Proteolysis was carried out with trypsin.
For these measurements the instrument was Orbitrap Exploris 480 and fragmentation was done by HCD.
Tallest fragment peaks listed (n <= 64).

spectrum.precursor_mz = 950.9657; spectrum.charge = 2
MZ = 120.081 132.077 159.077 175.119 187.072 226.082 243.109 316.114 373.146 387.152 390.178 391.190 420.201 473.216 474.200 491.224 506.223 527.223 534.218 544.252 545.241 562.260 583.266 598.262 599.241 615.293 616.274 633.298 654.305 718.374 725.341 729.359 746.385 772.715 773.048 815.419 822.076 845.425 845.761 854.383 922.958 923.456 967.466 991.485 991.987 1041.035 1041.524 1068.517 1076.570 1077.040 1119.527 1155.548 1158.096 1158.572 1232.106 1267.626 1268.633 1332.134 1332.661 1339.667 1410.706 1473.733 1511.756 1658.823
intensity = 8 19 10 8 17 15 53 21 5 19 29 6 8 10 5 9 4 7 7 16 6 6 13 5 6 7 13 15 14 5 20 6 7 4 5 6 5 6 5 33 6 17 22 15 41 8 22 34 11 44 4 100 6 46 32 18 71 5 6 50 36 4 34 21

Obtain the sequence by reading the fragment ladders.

The precursor at m/z 950.9657 with charge 2+ has a neutral mass of 1899.917 Da.

y series from the C-terminal end, starting value H2O + H+ (19.018):
y1 175.119: +156.101 = R
y3 420.201: +245.082 = a gap, perhaps M + N
y4 583.266: +163.065 = Y
y5 654.305: +71.039 = A
y6 725.341: +71.036 = A
y7 854.383: +129.042 = E
y8 967.466: +113.083 = L/I
y9 1068.517: +101.051 = T
y10 1155.548: +87.031 = S
y11 1268.633: +113.085 = L/I
y12 1339.667: +71.034 = A
y13 1410.706: +71.039 = A
y14 1511.756: +101.050 = T
y15 1658.823: +147.067 = F
Going from the last y ion to the whole peptide (MH+): 242.10 = a gap, perhaps N + Q

With a proton (1.007) as the starting point, the b ladder from the N-terminus reads:
b2 243.109: +242.102 = a gap, perhaps N + Q
b3 390.178: +147.069 = F
b4 491.224: +101.046 = T
b5 562.260: +71.036 = A
b6 633.298: +71.038 = A
b7 746.385: +113.087 = L/I

What the steps support is (242.102 Da)FTAALSTLEAAY(245.082 Da)R; they leave the rest open. Any L could be I.

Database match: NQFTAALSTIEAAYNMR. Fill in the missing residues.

NQ accounts for the 242.102 gap (calc. 242.102).
NM accounts for the 245.082 gap (calc. 245.083).
Calculated mass 1899.915 Da; observed 1899.917 Da.

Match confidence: 0.99
Peak assignments: 1155.55 y(10); 1268.63 y(11); 243.11 b(2); 1339.67 y(12); 1158.57 b(11)-H2O; 1410.71 y(13); 1511.76 y(14); 1068.52 y(9); 854.38 y(7); 390.18 b(3); 967.47 y(8); 1658.82 y(15); 725.34 y(6); 544.25 b(5)-H2O; 226.08 b(2)-NH3; 633.30 b(6); 654.31 y(5); 583.27 y(4); 616.27 b(6)-NH3; 473.22 b(4)-H2O; 491.22 b(4); 420.20 y(3); 120.08 imm F; 175.12 y(1); 615.29 b(6)-H2O; 746.39 b(7); 729.36 b(7)-NH3; 545.24 b(5)-NH3; 562.26 b(5); 474.20 b(4)-NH3